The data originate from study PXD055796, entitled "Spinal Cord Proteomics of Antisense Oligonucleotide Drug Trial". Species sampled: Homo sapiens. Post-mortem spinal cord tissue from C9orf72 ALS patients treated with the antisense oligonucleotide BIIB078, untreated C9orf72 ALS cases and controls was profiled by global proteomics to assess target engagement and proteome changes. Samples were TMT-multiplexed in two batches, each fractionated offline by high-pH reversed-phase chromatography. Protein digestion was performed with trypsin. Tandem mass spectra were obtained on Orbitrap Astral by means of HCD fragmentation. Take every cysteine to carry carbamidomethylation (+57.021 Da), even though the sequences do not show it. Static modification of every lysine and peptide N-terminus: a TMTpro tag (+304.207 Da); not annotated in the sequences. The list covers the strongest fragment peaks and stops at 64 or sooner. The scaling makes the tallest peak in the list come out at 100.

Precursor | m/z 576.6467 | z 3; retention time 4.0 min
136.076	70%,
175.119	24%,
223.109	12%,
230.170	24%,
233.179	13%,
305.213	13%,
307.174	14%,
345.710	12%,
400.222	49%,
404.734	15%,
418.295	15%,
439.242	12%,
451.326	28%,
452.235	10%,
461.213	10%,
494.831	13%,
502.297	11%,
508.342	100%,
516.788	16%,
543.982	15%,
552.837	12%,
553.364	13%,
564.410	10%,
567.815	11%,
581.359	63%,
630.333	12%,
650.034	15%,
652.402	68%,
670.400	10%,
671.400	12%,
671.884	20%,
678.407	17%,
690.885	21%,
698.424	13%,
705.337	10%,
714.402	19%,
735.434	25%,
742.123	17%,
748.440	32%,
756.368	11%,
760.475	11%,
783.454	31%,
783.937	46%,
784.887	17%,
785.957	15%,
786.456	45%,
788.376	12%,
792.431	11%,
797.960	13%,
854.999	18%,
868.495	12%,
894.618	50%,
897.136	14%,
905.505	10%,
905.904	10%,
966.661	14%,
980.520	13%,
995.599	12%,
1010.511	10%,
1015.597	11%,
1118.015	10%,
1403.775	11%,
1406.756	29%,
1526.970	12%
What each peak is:
ion	m/z
imm(Y)	136.08
cleaved tag	305.21
b_1	418.30
y_1	451.33
y_2	508.34
a_2	553.36
b_2	581.36
b_3	652.40
y_3	671.40
b_4-CH4SO	735.43
Proposed sequence: IYAM(ox)GGGSYGK
Confidence: secure
Formula: C65[13C]14H124N14[15N]4O22S; Error: -1.5 ppm; Explained intensity: 31%; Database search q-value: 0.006; Protein match: Gigaxonin (GAN, Q9H2C0); Protein positions: 423-433; Protein's organism: Homo sapiens; Neutral mass: 1726.918 Da